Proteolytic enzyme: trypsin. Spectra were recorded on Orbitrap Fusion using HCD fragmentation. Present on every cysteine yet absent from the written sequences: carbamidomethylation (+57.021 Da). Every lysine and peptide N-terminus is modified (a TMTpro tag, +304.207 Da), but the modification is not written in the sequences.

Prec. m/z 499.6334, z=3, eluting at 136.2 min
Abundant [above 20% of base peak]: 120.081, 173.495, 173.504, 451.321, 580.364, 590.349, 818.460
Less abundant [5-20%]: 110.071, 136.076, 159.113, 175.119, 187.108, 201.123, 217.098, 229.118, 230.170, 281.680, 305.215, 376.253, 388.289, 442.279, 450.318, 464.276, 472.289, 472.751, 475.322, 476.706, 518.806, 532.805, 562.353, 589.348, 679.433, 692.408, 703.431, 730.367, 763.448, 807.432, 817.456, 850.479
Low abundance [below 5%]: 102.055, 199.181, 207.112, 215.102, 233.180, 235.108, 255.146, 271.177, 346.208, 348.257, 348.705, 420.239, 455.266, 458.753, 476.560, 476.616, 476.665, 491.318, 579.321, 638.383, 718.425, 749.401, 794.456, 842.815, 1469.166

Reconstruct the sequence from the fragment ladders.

The precursor ion (m/z 499.6334, charge 3+) has a neutral mass of 1495.878 Da.

Reading the y ions from the C-terminus, with water plus a proton (19.018) as the start:
y1 451.321: +432.303 = K(+304.21)
y2 580.364: +129.043 = E
y3 679.433: +99.069 = V
y4 794.456: +115.023 = D
Subtracting the last y ion from MH+: 702.43 = a gap, not read here

The b series goes from the N-terminus, and its starting value is a proton (1.007):
b1 376.253: +375.246 = A with the terminal +304.21
b2 475.322: +99.069 = V
b3 590.349: +115.027 = D
b4 703.431: +113.082 = L/I
b5 818.460: +115.029 = D
Spacing between the final b ion and MH+ minus water: 660.42 = a gap, not read here

The match is AVDIDVEK (calculated mass 1495.874 Da). Telling L from I takes more than these masses.

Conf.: 0.99
Annotated peaks: y1 451.321, y2 580.364, y3 679.433, y4 794.456, b1 376.253, b2 475.322, b3 590.349, b4 703.431, b5 818.460, y2-H2O++ 281.680, a1 348.257, a3 562.353, int. VD-CO 187.108, int. DI-CO 201.123, int. VD 215.102, int. DI 229.118, imm E 102.055, whole tag 305.215